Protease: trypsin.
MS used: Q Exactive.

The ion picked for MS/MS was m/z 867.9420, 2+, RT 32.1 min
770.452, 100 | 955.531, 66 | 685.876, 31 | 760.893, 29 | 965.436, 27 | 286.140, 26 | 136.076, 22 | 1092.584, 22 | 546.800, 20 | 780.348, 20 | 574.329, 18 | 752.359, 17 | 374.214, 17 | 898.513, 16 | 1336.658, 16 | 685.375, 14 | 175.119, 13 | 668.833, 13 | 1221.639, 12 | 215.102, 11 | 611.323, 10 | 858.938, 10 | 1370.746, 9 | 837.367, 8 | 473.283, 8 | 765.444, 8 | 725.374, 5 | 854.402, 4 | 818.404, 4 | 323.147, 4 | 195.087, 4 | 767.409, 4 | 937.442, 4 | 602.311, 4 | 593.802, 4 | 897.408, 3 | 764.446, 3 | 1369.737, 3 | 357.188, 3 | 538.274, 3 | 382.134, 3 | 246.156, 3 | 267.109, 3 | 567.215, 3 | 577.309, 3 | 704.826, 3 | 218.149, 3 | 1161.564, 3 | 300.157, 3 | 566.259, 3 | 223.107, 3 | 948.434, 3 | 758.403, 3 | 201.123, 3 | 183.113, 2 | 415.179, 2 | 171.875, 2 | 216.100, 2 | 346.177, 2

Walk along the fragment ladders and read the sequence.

The precursor appears at m/z 867.9420 with charge 2+; its neutral mass is 1733.869 Da.

Series: y; read from: C-terminus; start: water plus a proton (19.018):
y1 175.119: +156.101 = R
y2 246.156: +71.037 = A
y3 374.214: +128.058 = Q
y4 473.283: +99.069 = V
y5 574.329: +101.046 = T
y7 770.452: +196.123 = maybe P + V; order not shown
y8 898.513: +128.061 = Q
y9 955.531: +57.018 = G
y10 1092.584: +137.053 = H
y11 1221.639: +129.055 = E
y12 1336.658: +115.019 = D
Interval from the last y ion to the full peptide (MH+): 398.22 = a gap, not read here

From a start of one proton (1.007), the b ions read from the N-terminal end:
b2 215.102: +214.095 = maybe D + V; order not shown
b3 286.140: +71.038 = A
b 780.348: +494.208 = a gap, not read here
b 837.367: +57.019 = G
b 965.436: +128.069 = Q

b 286.140 plus y 1336.658 differs from the neutral mass plus two protons by 113.09 = L/I

What the steps support is <214.095>ALDEHGQ<196.123>TVQAR; they leave the rest open. L = Leu or Ile.

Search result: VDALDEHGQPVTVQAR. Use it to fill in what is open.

Gap 214.095 -> VD (214.095)
Gap 196.123 -> PV (196.121)
Peptide mass: 1733.870 Da (calculated).

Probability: 99%
Fragment ions: 175.119: y1, 183.113: int(VT-H2O), 195.087: int(HG), 201.123: int(VT), 215.102: b2, 246.156: y2, 267.109: int(EH), 286.140: b3, 300.157: int(DAL), 323.147: int(HGQ), 357.188: y3-NH3, 374.214: y3, 382.134: int(DEH), 415.179: int(DALD), 473.283: y4, 546.800: y10²⁺, 574.329: y5, 602.311: y11-H2O²⁺, 611.323: y11²⁺, 668.833: y12²⁺, 725.374: y13²⁺, 752.359: a7, 760.893: y14²⁺, 770.452: y7, 780.348: b7, 818.404: y15²⁺, 837.367: b8, 858.938: prec-H2O²⁺, 898.513: y8, 937.442: a9, 955.531: y9, 965.436: b9, 1092.584: y10, 1221.639: y11, 1336.658: y12